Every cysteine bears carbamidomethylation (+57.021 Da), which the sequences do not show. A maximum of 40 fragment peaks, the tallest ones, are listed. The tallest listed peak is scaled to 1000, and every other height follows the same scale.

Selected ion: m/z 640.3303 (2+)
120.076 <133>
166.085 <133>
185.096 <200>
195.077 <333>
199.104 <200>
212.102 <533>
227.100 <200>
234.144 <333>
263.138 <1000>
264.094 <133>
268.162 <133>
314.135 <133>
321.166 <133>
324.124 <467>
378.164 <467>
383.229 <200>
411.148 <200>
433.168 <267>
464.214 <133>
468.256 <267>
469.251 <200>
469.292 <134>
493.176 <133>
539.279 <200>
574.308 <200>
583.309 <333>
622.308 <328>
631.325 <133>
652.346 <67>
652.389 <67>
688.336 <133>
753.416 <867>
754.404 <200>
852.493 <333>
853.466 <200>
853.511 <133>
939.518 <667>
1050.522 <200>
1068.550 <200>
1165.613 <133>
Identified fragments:
* 753.416 = y(7)
* 939.518 = y(9)
* 212.102 = b(2)
* 324.124 = b(3)-NH3
* 195.077 = b(2)-NH3
* 234.144 = y(2)
* 583.309 = y(11)^2
* 852.493 = y(8)
* 622.308 = b(6)-H2O
* 411.148 = b(4)-NH3
* 539.279 = y(5)
* 574.308 = y(11)-H2O^2
* 1068.550 = y(10)
* 314.135 = internal-PES
* 631.325 = p-H2O^2
* 1165.613 = y(11)
Match: NPESVLTAFSSK (confidence 99%)
PTMs: none
Matched intensity: 52%
Cleavages seen: 7 of 11
Taxon: Cicer arietinum
Observed mass: 1278.646 Da
Order not fixed by the main ion series: L6-T7, A8-S10, S11-K12

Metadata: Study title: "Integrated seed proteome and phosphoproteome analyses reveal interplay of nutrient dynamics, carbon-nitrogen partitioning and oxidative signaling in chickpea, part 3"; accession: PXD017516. The sample originates from Cicer arietinum. Sample details: material: seed; extract: TiO2 phosphopeptide enrichment. Proteolytic enzyme: trypsin. The peptides were measured on TripleTOF 6600.